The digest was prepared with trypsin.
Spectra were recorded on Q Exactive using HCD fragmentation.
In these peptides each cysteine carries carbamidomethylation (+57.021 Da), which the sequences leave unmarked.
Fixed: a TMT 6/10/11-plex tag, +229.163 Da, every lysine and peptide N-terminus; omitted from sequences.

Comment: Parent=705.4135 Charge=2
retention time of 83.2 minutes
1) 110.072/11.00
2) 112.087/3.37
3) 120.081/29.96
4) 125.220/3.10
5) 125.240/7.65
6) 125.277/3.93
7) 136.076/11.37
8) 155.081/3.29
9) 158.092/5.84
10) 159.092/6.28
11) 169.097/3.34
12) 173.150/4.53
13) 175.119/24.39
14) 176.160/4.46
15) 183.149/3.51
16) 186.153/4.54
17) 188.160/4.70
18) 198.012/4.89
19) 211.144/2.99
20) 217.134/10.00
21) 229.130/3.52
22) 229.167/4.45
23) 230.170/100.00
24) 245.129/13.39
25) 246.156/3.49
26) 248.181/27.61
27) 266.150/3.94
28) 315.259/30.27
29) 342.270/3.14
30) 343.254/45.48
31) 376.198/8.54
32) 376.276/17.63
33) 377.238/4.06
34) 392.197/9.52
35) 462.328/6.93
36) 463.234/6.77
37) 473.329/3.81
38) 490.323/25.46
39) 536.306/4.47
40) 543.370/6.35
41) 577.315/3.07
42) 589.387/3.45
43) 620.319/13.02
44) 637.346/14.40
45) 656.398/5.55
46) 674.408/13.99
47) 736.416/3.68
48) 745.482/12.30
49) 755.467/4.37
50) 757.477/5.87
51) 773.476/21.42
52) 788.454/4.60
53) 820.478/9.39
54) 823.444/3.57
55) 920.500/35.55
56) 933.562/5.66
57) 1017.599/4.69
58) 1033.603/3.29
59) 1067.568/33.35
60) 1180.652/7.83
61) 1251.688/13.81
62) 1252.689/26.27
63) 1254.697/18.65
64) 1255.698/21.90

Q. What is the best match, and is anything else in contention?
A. {"IFPSVPFFAR": "very strong"}

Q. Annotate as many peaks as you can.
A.
y1	175.119
y2	246.156
y5	637.346
y6	736.416
y7	823.444
y8	920.500
y9	1067.568
b1	343.254
b2	490.323
b4	674.408
b5	773.476
b7	1017.599
y1-NH3	158.092
y2-NH3	229.130
y3-NH3	376.198
y5-NH3	620.319
b4-H2O	656.398
b5-H2O	755.467
a1	315.259
a2	462.328
a5	745.482
FP-CO internal	217.134
FP internal	245.129
PFF internal	392.197
PFFA internal	463.234
R-NH3 immonium	112.087
F immonium	120.081
whole tag	230.170

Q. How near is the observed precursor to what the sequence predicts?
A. A theoretical m/z of 705.4108 puts the error at +3.9 ppm.

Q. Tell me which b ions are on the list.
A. b1, b2, b4, b5 and b7.